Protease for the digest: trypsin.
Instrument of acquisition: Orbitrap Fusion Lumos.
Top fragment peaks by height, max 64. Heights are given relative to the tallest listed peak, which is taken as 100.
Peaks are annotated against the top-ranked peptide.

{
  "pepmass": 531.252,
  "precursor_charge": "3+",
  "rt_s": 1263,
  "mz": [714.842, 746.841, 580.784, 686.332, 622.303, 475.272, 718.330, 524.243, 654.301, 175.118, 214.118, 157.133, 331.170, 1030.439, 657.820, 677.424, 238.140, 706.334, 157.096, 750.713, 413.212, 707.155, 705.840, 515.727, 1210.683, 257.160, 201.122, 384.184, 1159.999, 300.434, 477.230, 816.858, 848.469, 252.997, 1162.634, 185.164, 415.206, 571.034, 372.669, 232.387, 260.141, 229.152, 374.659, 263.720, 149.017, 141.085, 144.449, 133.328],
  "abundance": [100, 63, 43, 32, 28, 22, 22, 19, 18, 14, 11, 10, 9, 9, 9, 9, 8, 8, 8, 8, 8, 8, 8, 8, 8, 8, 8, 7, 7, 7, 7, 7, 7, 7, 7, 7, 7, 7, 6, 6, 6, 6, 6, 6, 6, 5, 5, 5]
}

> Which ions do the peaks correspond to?
175.118	y1
475.272	y4
238.140	y4^2
331.170	y6^2
524.243	y9^2
580.784	y10^2
654.301	y11^2
718.330	y13^2
746.841	y14^2
157.096	b2
214.118	b3
515.727	y9-NH3^2
622.303	y11-CH4SO^2
686.332	y13-CH4SO^2
714.842	y14-CH4SO^2

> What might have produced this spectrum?
VGGAM[+15.9949]IQEEADSGRR
Match probability: 0.99

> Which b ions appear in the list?
b2 and b3.